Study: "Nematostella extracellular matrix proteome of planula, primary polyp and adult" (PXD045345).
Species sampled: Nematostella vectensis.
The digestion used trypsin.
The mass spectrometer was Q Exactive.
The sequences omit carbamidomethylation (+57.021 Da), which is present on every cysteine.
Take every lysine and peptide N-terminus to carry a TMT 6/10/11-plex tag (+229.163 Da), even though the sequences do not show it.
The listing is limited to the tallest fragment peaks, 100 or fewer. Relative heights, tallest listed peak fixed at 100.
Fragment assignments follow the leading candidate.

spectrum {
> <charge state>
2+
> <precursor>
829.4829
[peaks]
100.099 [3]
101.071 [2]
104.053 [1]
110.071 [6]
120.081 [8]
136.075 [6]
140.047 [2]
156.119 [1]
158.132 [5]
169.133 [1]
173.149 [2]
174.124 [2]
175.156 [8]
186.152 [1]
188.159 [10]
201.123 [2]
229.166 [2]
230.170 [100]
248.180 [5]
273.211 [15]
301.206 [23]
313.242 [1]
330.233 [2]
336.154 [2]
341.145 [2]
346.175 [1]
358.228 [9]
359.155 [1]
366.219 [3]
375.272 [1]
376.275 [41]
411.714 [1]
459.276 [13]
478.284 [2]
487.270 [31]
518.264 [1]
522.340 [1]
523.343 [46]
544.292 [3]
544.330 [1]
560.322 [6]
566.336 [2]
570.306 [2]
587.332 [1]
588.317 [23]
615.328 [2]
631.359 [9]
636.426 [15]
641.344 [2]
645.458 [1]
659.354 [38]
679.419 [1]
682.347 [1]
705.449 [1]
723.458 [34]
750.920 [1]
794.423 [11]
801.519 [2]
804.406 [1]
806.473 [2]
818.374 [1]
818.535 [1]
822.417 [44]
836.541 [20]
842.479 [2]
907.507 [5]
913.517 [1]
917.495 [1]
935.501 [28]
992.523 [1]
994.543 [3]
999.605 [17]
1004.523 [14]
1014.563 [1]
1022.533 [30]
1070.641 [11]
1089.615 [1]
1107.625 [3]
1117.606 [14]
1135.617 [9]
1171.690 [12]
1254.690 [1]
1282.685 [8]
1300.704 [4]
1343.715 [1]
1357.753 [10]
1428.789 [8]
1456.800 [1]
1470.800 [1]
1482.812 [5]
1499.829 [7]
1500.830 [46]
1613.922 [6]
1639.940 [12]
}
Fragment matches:
mz,ion
376.275,y1 +K
523.343,y2 +F
636.426,y3 +I
723.458,y4 +S
836.541,y5 +L
999.605,y6 +Y
1070.641,y7 +A
1171.690,y8 +T
1357.753,y10 +GE
301.206,b1 +A
358.228,b2 +G
487.270,b3 +E
588.317,b4 +T
659.354,b5 +A
822.417,b6 +Y
935.501,b7 +L
1022.533,b8 +S
1135.617,b9 +I
1282.685,b10 +F
705.449,y4-H2O
818.535,y5-H2O
570.306,b4-H2O
641.344,b5-H2O
804.406,b6-H2O
917.495,b7-H2O
1004.523,b8-H2O
1117.606,b9-H2O
273.211,a1
330.233,a2
459.276,a3
560.322,a4
631.359,a5
794.423,a6
907.507,a7
994.543,a8
1107.625,a9
1254.690,a10
201.123,internal-LS
336.154,internal-TAY
359.155,internal-GETA
120.081,imm. F
136.075,imm. Y
230.170,tag ion
Candidates:
  AGETAYLSIFK: almost certain
Modifications: only the fixed ones; Molecular formula: C72[13C]8H126N14[15N]2O21; Monoisotopic mass: 1656.9493 Da; Precursor error: +1.2 ppm; Cleavages seen: 10 of 10; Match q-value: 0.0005; Order not shown by the fragments: none